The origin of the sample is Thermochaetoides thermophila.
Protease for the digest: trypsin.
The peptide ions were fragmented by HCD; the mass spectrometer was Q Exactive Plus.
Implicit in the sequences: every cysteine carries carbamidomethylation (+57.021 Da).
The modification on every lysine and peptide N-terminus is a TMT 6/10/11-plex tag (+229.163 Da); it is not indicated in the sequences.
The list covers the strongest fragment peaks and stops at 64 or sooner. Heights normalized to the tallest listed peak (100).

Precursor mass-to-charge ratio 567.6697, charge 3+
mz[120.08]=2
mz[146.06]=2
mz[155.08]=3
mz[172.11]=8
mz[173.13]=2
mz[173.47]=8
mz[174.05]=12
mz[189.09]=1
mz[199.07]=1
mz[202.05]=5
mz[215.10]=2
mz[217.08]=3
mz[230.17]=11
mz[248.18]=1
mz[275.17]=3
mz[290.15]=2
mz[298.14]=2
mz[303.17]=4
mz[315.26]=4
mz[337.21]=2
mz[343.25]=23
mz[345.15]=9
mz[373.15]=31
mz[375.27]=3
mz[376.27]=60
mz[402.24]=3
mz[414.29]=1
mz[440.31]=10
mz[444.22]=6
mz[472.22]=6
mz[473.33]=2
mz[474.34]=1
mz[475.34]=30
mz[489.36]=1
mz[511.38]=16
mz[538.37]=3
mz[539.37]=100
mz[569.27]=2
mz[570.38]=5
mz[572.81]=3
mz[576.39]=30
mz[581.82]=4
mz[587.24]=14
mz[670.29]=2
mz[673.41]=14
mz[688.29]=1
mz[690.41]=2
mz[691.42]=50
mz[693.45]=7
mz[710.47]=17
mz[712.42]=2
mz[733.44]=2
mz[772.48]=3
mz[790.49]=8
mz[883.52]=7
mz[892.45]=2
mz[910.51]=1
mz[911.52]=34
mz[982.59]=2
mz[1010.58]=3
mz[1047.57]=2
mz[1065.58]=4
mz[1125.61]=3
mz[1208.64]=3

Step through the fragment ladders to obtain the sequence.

The precursor has m/z 567.6697 and charge 3+, which gives a neutral mass of 1699.987 Da.

y series from the C-terminal end, starting value H2O + H+ (19.018):
y1 376.27: +357.25 = K(+229.16)
y2 475.34: +99.07 = V
y3 576.39: +101.05 = T
y4 691.42: +115.03 = D
y5 790.49: +99.07 = V
y7 1065.58: +275.09 = tentatively M(+15.99) + Q, order unknown
Last y ion to whole peptide (MH+): 635.41 = a gap of unknown composition

b series from the N-terminal end, starting value H+ (1.007):
b1 343.25: +342.24 = L/I with the terminal +229.16
b2 440.31: +97.06 = P
b3 539.37: +99.06 = V
b5 693.45: +154.08 = tentatively G + P, order unknown
b ion 911.52: +218.07 = tentatively A + M(+15.99), or M + S, order unknown
b ion 1010.58: +99.06 = V
b ion 1125.61: +115.03 = D
Last b -> MH+ - H2O (whole peptide): 557.37 = a gap of unknown composition

From b 539.37, y 1065.58 and the neutral mass: 97.05 = P
From b 693.45, y 1065.58 and the neutral mass: 57.03 = G

What the steps support is LPVPG<218.07>VDTVK; they leave the rest open. Mass does not tell L from I, so L stands for either.

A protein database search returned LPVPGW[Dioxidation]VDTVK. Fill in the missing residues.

W[Dioxidation] accounts for the 218.07 gap (calc. 218.069).
The peptide's calculated mass is 1699.991 Da.

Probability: 90%
Marked peaks:
376.27  y1
475.34  y2
576.39  y3
691.42  y4
790.49  y5
1065.58  y7
581.82  y8 2+
343.25  b1
440.31  b2
539.37  b3
693.45  b5
911.52  b6
1010.58  b7
1125.61  b8
673.41  y4-H2O
337.21  y4-H2O 2+
772.48  y5-H2O
1047.57  y7-H2O
572.81  y8-H2O 2+
1208.64  b9-H2O
315.26  a1
511.38  a3
883.52  a6
982.59  a7
155.08  PG internal
189.09  DT-CO internal
199.07  DT-H2O internal
215.10  VD internal
217.08  DT internal
373.15  PGW[Dioxidation] internal
472.22  VPGW[Dioxidation] internal
569.27  PVPGW[Dioxidation] internal
587.24  PGW[Dioxidation]VD internal
688.29  PGW[Dioxidation]VDT internal
230.17  intact tag